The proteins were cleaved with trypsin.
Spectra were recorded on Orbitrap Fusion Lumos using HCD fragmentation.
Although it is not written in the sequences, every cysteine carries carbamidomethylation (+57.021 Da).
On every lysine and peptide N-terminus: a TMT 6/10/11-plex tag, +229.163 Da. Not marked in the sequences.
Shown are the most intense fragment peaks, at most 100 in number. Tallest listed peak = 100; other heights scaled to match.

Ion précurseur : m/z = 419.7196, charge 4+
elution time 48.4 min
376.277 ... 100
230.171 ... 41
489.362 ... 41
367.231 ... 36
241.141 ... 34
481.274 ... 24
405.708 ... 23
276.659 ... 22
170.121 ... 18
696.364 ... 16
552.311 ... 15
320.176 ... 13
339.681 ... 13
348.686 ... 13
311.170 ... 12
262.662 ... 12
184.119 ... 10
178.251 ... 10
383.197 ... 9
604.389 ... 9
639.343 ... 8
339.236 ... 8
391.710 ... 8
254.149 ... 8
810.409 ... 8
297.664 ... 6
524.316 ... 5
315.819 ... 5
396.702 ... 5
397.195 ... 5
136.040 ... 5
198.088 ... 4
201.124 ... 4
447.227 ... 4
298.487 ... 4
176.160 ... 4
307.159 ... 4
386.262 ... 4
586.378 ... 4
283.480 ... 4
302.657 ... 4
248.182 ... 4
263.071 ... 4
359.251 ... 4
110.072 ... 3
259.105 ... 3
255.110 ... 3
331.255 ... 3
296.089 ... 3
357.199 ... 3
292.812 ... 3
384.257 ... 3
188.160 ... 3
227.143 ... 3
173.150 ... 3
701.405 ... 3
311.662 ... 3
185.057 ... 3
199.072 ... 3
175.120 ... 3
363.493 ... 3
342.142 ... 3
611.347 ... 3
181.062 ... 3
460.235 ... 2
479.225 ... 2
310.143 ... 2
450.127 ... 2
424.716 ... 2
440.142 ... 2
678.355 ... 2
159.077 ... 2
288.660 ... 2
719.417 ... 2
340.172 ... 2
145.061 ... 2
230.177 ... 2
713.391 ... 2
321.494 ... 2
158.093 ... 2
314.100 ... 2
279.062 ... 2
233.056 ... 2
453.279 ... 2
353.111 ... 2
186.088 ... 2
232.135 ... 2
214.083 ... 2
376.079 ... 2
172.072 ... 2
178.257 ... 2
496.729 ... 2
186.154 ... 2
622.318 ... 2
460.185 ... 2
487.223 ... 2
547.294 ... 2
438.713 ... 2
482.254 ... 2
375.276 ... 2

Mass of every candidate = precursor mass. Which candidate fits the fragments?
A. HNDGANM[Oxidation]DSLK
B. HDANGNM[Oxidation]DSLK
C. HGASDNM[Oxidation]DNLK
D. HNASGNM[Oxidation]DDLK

Choose D, HNASGNM[Oxidation]DDLK. b and y ions that find a matching peak: 6 for A, 5 for B, 4 for C and 17 for D.

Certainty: 99%
Fragment ions: 110.07 = imm(H), 145.06 = int(SG), 158.09 = int(NA-CO), 159.08 = int(AS), 172.07 = int(GN), 184.12 = b1^2+, 186.09 = int(NA), 230.17 = whole tag, 232.14 = b2-H2O^2+, 241.14 = b2^2+, 259.11 = int(SGN), 263.07 = int(M[Oxidation]D), 276.66 = b3^2+, 311.17 = b4-H2O^2+, 311.66 = b4-NH3^2+, 320.18 = b4^2+, 339.24 = a1, 339.68 = b5-H2O^2+, 340.17 = b5-NH3^2+, 348.69 = b5^2+, 359.25 = y1-NH3, 367.23 = b1, 376.28 = y1, 396.70 = b6-H2O^2+, 397.20 = b6-NH3^2+, 405.71 = b6^2+, 453.28 = a2, 479.23 = b7^2+, 481.27 = b2, 489.36 = y2, 524.32 = a3, 552.31 = b3, 586.38 = y3-H2O, 604.39 = y3, 611.35 = a4, 622.32 = b4-NH3, 639.34 = b4, 678.36 = b5-H2O, 696.36 = b5, 701.41 = y4-H2O, 719.42 = y4, 810.41 = b6